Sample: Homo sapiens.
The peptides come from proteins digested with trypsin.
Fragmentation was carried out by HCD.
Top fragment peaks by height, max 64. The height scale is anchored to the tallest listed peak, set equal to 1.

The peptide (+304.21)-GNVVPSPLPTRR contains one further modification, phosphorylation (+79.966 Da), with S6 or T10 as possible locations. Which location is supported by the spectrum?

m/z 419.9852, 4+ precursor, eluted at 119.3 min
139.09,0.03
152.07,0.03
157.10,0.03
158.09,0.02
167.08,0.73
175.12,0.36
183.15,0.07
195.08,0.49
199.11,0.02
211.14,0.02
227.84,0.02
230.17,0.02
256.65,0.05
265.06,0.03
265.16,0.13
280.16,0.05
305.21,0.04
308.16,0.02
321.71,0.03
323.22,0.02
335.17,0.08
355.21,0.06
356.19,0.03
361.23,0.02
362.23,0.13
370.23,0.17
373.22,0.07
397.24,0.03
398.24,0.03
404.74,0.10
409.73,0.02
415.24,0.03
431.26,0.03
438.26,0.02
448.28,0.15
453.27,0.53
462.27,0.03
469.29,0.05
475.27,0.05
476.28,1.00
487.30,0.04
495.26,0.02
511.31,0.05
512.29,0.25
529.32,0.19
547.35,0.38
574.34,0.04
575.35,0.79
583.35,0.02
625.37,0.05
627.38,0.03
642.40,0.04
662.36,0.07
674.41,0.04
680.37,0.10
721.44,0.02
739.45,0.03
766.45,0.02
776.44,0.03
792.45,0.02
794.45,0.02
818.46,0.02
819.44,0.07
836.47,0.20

site: S6 | peptide: (+304.21)-GNVVPS(+79.97)PLPTRR. When tested against y4²⁺ at 265.16, y6²⁺ at 370.23 and y4 at 529.32, the placement at S6 holds and the placement at T10 does not.

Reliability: 99%
Peak assignments: 476.28 b2 | 575.35 b3 | 453.27 y8-H3PO4²⁺ | 547.35 a3 | 175.12 y1 | 512.29 y4-NH3 | 529.32 y4 | 370.23 y6²⁺ | 448.28 a2 | 265.16 y4²⁺ | 362.23 b1 | 404.74 y7-H3PO4²⁺ | 335.17 y8³⁺ | 183.15 int. PL-CO | 355.21 int. PTR | 511.31 y4-H2O | 625.37 y5-NH3 | 256.65 y4-NH3²⁺ | 674.41 b4 | 305.21 whole tag | 642.40 y5 | 739.45 y6 | 415.24 y3-NH3 | 265.06 int. PS(+79.97) | 321.71 y5²⁺ | 361.23 y6-H2O²⁺ | 158.09 y1-NH3 | 211.14 int. PL | 199.11 int. PT | 721.44 y6-H2O